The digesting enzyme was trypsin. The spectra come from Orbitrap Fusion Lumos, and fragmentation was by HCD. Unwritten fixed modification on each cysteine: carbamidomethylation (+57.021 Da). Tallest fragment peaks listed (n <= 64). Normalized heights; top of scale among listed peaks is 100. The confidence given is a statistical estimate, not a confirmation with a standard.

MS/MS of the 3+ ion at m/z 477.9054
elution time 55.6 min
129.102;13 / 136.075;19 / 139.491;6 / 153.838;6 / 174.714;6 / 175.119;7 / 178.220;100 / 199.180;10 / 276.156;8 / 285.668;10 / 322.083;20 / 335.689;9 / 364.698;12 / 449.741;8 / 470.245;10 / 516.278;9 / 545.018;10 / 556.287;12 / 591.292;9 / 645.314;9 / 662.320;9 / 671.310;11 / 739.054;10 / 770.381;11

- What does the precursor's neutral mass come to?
  From (m/z − 1.00728) × 3 we get 1430.694 Da.

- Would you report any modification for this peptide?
  Yes, it has a diglycine remnant of ubiquitin on K1.

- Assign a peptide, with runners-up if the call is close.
  - K[GG]ANYAVDAYFR	0.99

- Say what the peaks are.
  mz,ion
136.075,Y immonium
175.119,y1
556.287,y4
591.292,b4
662.320,b5
671.310,y5
770.381,y6

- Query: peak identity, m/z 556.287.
  Peak at m/z 556.287, assigned y4: the last 4 residues (AYFR), charge 1+.